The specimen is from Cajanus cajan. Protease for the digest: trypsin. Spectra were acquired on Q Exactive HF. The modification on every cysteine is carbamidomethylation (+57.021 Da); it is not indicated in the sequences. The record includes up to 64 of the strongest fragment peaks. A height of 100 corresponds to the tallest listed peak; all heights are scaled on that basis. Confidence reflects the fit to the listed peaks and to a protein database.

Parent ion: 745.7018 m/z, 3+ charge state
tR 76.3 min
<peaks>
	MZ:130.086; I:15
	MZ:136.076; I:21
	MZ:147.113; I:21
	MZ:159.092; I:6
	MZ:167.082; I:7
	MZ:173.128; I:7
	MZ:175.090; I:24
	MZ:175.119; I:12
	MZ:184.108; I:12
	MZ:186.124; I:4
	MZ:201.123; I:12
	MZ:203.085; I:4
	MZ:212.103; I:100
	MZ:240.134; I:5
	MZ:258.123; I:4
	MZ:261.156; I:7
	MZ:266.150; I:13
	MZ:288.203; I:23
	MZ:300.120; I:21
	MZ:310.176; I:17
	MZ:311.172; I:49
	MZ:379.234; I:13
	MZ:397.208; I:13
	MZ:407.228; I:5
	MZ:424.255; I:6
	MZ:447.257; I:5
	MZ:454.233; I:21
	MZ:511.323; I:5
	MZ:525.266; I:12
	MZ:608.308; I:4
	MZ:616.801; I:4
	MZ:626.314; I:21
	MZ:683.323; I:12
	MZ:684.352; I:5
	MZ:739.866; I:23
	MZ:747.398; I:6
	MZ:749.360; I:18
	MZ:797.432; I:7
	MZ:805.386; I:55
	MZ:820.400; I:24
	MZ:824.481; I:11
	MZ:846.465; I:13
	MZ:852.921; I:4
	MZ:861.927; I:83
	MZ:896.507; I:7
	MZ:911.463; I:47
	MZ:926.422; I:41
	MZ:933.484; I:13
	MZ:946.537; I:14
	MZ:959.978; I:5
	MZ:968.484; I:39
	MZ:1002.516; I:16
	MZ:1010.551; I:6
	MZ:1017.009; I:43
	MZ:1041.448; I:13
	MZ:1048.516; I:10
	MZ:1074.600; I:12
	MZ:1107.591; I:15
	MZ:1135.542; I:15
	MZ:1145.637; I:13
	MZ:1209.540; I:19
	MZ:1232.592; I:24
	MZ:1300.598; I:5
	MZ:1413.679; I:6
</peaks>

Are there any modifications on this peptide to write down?
Modifications to report: none.

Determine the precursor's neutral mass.
That works out to 2234.084 Da: (m/z − 1.00728) × 3.

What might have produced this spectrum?
AMPNVLMLRPADGNETAGSYK, 99%

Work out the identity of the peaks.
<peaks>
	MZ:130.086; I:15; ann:y(1)-17
	MZ:136.076; I:21; ann:immonium Y
	MZ:147.113; I:21; ann:y(1)
	MZ:159.092; I:6; ann:unknown
	MZ:167.082; I:7; ann:unknown
	MZ:173.128; I:7; ann:unknown
	MZ:175.090; I:24; ann:a(2)
	MZ:175.119; I:12; ann:unknown
	MZ:184.108; I:12; ann:int(PN-28)
	MZ:186.124; I:4; ann:unknown
	MZ:201.123; I:12; ann:unknown
	MZ:203.085; I:4; ann:b(2)
	MZ:212.103; I:100; ann:int(PN)
	MZ:240.134; I:5; ann:unknown
	MZ:258.123; I:4; ann:unknown
	MZ:261.156; I:7; ann:unknown
	MZ:266.150; I:13; ann:unknown
	MZ:288.203; I:23; ann:unknown
	MZ:300.120; I:21; ann:unknown
	MZ:310.176; I:17; ann:y(2)
	MZ:311.172; I:49; ann:int(PNV)
	MZ:379.234; I:13; ann:unknown
	MZ:397.208; I:13; ann:y(3)
	MZ:407.228; I:5; ann:unknown
	MZ:424.255; I:6; ann:int(PNVL)
	MZ:447.257; I:5; ann:unknown
	MZ:454.233; I:21; ann:y(4)
	MZ:511.323; I:5; ann:unknown
	MZ:525.266; I:12; ann:y(5)
	MZ:608.308; I:4; ann:y(6)-18
	MZ:616.801; I:4; ann:unknown
	MZ:626.314; I:21; ann:y(6)
	MZ:683.323; I:12; ann:y(13)^2
	MZ:684.352; I:5; ann:unknown
	MZ:739.866; I:23; ann:y(14)^2
	MZ:747.398; I:6; ann:unknown
	MZ:749.360; I:18; ann:unknown
	MZ:797.432; I:7; ann:unknown
	MZ:805.386; I:55; ann:unknown
	MZ:820.400; I:24; ann:unknown
	MZ:824.481; I:11; ann:unknown
	MZ:846.465; I:13; ann:unknown
	MZ:852.921; I:4; ann:y(16)-18^2
	MZ:861.927; I:83; ann:y(16)^2
	MZ:896.507; I:7; ann:unknown
	MZ:911.463; I:47; ann:y(17)^2
	MZ:926.422; I:41; ann:y(9)
	MZ:933.484; I:13; ann:unknown
	MZ:946.537; I:14; ann:unknown
	MZ:959.978; I:5; ann:y(18)-17^2
	MZ:968.484; I:39; ann:y(18)^2
	MZ:1002.516; I:16; ann:unknown
	MZ:1010.551; I:6; ann:unknown
	MZ:1017.009; I:43; ann:y(19)^2
	MZ:1041.448; I:13; ann:y(10)
	MZ:1048.516; I:10; ann:unknown
	MZ:1074.600; I:12; ann:unknown
	MZ:1107.591; I:15; ann:unknown
	MZ:1135.542; I:15; ann:unknown
	MZ:1145.637; I:13; ann:unknown
	MZ:1209.540; I:19; ann:y(12)
	MZ:1232.592; I:24; ann:unknown
	MZ:1300.598; I:5; ann:unknown
	MZ:1413.679; I:6; ann:unknown
</peaks>

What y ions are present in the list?
y1, y2, y3, y4, y5, y6, y9, y10, y12, y13, y14, y16, y17, y18 and y19.

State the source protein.
transketolase (KK1_031309, A0A151RWZ7), residues 566 to 586.

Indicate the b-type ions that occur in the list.
b2.

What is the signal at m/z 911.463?
m/z 911.463 represents y(17)^2, namely the last 17 residues (VLMLRPADGNETAGSYK), charge 2+.